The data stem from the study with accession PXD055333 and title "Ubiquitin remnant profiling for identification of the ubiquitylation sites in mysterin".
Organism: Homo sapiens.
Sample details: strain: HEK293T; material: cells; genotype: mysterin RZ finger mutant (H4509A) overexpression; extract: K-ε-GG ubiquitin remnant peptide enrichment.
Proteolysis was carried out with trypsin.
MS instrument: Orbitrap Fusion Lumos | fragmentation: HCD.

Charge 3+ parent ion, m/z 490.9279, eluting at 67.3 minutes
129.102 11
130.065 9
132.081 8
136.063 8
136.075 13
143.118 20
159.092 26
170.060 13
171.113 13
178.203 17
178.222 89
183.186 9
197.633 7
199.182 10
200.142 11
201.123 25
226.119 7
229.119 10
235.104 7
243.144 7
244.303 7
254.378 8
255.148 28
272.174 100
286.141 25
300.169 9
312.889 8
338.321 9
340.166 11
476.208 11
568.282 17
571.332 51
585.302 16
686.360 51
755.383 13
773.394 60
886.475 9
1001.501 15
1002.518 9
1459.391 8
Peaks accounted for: y2 +PR (272.174), y5 +QQG (585.302), y6 +T (686.360), y7 +S (773.394), b2 +GI (171.113), b8 (886.475), y2-NH3 (255.148), y5-NH3 (568.282), y7-H2O (755.383), a2 (143.118), internal EV-CO (201.123), internal EV (229.119), imm(W) (159.092)
Candidates, best first:
1. GILEVWSTQQGPR	90%
PTMs: none; Calculated monoisotopic mass: 1469.7627 Da; Mass error: -0.5 ppm; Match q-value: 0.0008; Protein's organism: Homo sapiens; Measured neutral mass: 1469.762 Da; Order not fixed by the main ion series: G1-I2, L3-W6, Q9-G11, P12-R13